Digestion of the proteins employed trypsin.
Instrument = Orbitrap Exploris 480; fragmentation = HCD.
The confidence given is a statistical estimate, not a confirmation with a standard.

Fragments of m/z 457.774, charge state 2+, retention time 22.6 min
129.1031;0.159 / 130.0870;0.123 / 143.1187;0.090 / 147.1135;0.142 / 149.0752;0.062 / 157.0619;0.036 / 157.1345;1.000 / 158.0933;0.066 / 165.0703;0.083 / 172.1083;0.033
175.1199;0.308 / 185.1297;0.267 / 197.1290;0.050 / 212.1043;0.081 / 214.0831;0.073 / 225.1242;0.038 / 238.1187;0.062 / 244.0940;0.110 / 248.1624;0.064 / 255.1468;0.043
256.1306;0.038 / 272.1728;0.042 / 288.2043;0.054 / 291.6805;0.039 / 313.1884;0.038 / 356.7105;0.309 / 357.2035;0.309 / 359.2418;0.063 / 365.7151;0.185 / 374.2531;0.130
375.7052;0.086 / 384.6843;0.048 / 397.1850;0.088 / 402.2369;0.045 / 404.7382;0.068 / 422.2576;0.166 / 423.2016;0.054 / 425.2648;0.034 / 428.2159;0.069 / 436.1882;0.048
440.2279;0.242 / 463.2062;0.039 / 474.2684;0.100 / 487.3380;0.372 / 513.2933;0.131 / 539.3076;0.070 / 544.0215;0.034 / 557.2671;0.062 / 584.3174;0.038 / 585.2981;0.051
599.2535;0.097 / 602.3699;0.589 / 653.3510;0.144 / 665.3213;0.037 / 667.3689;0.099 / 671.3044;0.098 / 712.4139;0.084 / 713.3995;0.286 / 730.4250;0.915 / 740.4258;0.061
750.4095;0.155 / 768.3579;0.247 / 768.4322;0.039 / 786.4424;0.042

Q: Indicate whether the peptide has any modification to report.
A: No, there is none to report.

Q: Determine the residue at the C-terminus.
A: Lysine, written K.

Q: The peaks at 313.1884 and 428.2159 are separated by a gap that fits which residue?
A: The gap amounts to 115.0275; the matching residue is aspartate (D) at residue mass 115.0269.

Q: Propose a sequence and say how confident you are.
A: ALQDLARK
Probability correct: 0.98

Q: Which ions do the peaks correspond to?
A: {"129.1031": "y1-H2O", "130.0870": "y1-NH3", "147.1135": "y1", "157.1345": "a2", "185.1297": "b2", "244.0940": "int(QD)", "313.1884": "b3", "356.7105": "y6-H2O++", "357.2035": "y6-NH3++", "365.7151": "y6++", "374.2531": "y3", "422.2576": "y7++", "428.2159": "b4", "487.3380": "y4", "602.3699": "y5", "712.4139": "y6-H2O", "713.3995": "y6-NH3", "730.4250": "y6"}

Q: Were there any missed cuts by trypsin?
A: 1, after R7.